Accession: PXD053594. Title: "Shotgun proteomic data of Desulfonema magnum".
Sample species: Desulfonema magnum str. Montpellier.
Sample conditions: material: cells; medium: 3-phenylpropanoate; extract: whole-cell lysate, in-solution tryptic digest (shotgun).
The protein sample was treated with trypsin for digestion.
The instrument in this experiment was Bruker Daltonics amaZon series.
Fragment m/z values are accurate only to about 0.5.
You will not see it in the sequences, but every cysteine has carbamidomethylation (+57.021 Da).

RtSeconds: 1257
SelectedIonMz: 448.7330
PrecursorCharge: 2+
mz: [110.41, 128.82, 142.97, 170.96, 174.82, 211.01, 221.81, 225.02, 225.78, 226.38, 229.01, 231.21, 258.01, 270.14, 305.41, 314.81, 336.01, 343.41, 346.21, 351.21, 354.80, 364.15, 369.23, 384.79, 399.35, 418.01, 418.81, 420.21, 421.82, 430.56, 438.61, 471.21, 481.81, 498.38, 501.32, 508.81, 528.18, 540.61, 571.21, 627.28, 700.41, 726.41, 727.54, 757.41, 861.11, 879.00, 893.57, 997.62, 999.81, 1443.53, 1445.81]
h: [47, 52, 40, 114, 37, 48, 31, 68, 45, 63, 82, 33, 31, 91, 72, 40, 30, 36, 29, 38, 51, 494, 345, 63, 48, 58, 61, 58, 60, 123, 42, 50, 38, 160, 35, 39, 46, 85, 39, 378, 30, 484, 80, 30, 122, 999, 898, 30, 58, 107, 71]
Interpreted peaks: 369.23 y(3), 498.38 y(4), 627.28 y(5), 726.41 y(6), 364.15 y(6)++, 420.21 y(7)++, 170.96 b(2), 270.14 b(3), 399.35 b(4), 528.18 b(5), 351.21 y(3)-H2O, 727.54 y(6) 13C
Assignment: GLVEEGHR (0.99)
Mass error: +0.3 ppm; Explained intensity: 38%; Cleavages seen: 5 of 7; Precursor neutral mass: 895.451 Da